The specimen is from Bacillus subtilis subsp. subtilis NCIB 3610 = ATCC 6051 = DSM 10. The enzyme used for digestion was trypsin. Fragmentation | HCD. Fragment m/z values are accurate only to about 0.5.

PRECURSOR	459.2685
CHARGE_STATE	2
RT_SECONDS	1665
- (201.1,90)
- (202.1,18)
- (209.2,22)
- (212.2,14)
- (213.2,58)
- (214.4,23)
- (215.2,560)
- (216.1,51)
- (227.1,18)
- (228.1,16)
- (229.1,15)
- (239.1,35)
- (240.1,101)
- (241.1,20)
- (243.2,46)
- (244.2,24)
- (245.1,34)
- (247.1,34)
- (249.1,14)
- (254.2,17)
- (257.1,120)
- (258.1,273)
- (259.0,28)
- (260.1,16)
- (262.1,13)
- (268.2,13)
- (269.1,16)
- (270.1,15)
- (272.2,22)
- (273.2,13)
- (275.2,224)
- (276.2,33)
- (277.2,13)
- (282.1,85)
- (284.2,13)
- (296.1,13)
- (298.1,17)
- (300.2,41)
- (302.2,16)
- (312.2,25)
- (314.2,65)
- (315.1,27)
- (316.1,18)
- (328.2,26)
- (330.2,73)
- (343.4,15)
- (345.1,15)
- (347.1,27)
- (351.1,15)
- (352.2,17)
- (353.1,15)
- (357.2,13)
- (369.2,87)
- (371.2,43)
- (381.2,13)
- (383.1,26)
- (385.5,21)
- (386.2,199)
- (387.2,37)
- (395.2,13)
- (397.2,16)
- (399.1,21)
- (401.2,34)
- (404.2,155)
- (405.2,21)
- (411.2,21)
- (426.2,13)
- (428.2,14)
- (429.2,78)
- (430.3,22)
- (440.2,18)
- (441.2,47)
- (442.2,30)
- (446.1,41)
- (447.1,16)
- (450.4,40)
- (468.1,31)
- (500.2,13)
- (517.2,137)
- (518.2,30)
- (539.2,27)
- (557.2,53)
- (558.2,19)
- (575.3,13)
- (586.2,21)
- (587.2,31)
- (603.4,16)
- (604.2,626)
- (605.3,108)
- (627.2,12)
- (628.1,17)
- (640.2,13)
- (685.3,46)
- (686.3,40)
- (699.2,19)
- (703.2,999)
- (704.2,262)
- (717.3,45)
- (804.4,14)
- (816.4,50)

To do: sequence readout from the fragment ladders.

The uncharged mass of the precursor at m/z 459.2685 (2+) is 916.522 Da.

y-ion series, C-terminus onward, starting at 19.018 (water plus a proton):
y2 275.2: +256.2 = tentatively K/Q + K/Q
y3 404.2: +129.0 = E
y4 517.2: +113.0 = L/I
y5 604.2: +87.0 = S
y6 703.2: +99.0 = V
y7 816.4: +113.2 = L/I
Gap between the last y ion and the whole peptide (MH+): 101.1 = T

The b ladder begins at 1.007 (a proton) and is read from the N-terminus:
b2 215.2: +214.2 = a gap consistent with D + V, or L/I + T
b3 314.2: +99.0 = V
b4 401.2: +87.0 = S

That gives TLVSLE[256.2]; these steps do not settle the rest. Mass does not tell L from I, so L stands for either.

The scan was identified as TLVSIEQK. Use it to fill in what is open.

256.2: QK, 256.154 by calculation
The whole peptide comes to 916.523 Da, against 916.522 measured.

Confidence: near certain
Peak annotations: y2 (275.2) | y3 (404.2) | y4 (517.2) | y5 (604.2) | y6 (703.2) | y7 (816.4) | b2 (215.2) | b3 (314.2) | b4 (401.2) | y2-H2O (257.1) | y2-NH3 (258.1) | y3-H2O (386.2) | y5-H2O (586.2) | y6-H2O (685.3) | b4-H2O (383.1) | y3 iso1 (405.2) | y4 iso1 (518.2) | y5 iso1 (605.3) | y6 iso1 (704.2)